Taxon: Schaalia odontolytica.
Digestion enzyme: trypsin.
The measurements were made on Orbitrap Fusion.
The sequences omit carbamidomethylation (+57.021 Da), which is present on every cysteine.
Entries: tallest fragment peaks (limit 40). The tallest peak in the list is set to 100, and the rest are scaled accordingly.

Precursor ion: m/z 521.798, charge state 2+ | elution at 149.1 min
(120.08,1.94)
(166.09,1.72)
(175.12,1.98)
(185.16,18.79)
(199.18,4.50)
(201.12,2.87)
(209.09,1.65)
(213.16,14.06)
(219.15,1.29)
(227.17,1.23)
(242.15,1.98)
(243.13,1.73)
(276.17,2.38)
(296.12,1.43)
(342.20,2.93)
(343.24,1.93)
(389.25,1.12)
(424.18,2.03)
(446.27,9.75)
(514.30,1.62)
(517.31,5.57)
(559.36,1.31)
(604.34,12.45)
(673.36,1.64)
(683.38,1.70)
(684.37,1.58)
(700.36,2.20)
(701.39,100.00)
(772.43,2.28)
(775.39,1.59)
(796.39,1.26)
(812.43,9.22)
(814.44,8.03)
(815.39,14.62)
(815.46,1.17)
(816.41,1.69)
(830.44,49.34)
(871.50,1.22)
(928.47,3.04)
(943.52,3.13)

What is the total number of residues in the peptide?
It has 10 residues.

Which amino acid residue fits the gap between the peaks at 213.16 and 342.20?
Observed difference: 129.04. Matching residue: glutamate (E). Residue mass: 129.04.

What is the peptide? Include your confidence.
VIEPSAGLTR
Assignment confidence: 0.99

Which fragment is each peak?
y1+ (175.12), y2+ (276.17), y3+ (389.25), y4+ (446.27), y5+ (517.31), y6+ (604.34), y7+ (701.39), y8+ (830.44), y9+ (943.52), b2+ (213.16), b3+ (342.20), y7-H2O+ (683.38), y8-H2O+ (812.43), a2+ (185.16), internal AGL (242.15)

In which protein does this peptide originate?
Glycine--tRNA ligase (glyQS, A0A6N2SSR5), residues 323 to 332.